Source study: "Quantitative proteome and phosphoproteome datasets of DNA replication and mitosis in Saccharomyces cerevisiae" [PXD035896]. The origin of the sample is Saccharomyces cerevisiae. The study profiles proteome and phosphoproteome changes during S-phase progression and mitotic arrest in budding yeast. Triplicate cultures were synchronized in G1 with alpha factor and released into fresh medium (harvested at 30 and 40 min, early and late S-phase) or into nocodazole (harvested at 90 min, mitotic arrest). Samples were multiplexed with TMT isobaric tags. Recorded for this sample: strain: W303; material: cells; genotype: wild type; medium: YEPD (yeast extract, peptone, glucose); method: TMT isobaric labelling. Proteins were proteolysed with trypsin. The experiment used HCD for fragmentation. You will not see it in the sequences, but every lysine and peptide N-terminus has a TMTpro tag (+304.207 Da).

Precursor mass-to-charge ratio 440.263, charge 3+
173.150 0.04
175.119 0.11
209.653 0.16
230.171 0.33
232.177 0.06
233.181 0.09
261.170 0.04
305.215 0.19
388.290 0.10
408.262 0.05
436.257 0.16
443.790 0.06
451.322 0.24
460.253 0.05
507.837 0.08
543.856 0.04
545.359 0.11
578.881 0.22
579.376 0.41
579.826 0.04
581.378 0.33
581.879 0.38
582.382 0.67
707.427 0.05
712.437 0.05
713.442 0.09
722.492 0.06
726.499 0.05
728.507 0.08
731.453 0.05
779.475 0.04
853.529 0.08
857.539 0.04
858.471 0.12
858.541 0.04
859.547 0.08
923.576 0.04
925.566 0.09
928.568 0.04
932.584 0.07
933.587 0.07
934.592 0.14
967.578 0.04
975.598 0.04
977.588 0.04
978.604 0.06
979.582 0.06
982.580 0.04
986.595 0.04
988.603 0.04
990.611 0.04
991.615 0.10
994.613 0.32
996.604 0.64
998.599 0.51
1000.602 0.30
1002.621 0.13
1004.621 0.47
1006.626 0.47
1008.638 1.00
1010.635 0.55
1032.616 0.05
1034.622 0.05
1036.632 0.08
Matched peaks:
* 175.12 = y1+ +R
* 460.25 = y4+ +GLD
* 858.47 = y8+
* 859.55 = b5+
* 305.22 = cleaved tag
Sequence: RPSTIGLDR - 85%
Theoretical neutral mass: 1317.7689 Da; Intensity explained: 5%; Cleavages seen: 3 of 8; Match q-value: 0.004; Source protein: Protein VHS2 (VHS2, P40463); Residues: 157-165; Taxon: Saccharomyces cerevisiae; Order not fixed by the main ion series: P2-I5, G6-D8